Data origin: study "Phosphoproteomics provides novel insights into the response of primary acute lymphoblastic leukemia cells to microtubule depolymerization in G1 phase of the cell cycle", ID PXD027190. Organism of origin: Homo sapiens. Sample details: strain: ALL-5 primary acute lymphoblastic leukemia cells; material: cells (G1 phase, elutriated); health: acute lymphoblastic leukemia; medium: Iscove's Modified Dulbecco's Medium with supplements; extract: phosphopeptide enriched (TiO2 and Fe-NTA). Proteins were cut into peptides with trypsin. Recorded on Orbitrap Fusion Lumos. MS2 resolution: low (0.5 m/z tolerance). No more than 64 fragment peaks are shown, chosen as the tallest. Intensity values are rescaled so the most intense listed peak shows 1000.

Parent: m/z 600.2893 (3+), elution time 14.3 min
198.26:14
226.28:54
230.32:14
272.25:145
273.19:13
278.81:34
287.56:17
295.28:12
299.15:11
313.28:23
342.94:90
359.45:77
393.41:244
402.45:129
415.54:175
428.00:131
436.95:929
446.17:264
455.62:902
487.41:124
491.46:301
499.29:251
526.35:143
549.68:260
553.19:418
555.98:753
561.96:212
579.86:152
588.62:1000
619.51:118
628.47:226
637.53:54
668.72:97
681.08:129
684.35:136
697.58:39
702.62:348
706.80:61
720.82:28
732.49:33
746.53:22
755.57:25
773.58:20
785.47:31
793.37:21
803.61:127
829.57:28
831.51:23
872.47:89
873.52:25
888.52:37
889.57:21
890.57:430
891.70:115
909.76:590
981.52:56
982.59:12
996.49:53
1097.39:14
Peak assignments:
y2 +PR 272.25
y3 +S 359.45
y4 +S[+79.9663] 526.35
y6 +SA 684.35
y6^2 342.94
y8^2 +PQ 455.62
y9 +S 996.49
b3 +[+229.1629]-ASV 487.41
b5 +SQ 702.62
b6 +T 803.61
b6^2 402.45
b7 +S 890.57
b11^2 637.53
y13-H2O^2 697.58
b6-H2O 785.47
b7-H2O^2 436.95
b11-H2O^2 628.47
b13-H2O^2 755.57
b7^2 or y8-H2O^2 446.17
y10^2 or b9-H2O^2 549.68
b7+i 891.70
First choice: [+229.1629]-ASVSQTSPQSAS[+79.9663]SPR (45%); or [+229.1629]-ASVSQTSPQSASS[+79.9663]PR (45%); or [+229.1629]-ASVSQTSPQS[+79.9663]ASSPR (5%)
Protein match: RB1-inducible coiled-coil protein 1 (RB1CC1, Q8TDY2); Location: 641-655; Organism: Homo sapiens; Neutral mass: 1797.846 Da